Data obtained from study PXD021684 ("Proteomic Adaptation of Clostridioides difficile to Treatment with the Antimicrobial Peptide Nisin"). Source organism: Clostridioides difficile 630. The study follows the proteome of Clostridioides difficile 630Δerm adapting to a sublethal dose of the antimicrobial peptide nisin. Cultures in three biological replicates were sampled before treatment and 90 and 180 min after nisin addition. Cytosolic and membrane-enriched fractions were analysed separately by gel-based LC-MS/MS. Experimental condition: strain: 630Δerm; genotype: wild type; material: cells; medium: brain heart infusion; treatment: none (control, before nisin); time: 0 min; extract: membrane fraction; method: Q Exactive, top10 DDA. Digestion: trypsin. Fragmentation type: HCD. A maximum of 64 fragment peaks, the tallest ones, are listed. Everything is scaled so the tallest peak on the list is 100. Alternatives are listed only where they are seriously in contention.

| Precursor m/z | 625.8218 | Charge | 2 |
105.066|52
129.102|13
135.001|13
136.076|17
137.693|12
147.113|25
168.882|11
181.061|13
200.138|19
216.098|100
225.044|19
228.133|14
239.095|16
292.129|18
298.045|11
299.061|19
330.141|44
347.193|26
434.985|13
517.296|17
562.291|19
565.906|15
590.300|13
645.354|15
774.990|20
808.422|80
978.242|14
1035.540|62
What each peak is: 147.113 y1 | 347.193 y3 | 517.296 y5 | 645.354 y6 | 808.422 y7 | 1035.540 y9 | 216.098 b2 | 330.141 b3 | 129.102 y1-H2O | 200.138 int(NI-CO) | 228.133 int(NI) | 292.129 int(YQ) | 136.076 Imm-Y
Candidates:
1. SQNIYQAVAEK (99%)
Species: Clostridioides difficile | Observed mass: 1249.629 Da | Residues the ladder does not order: S1-Q2, A7-V8, A9-E10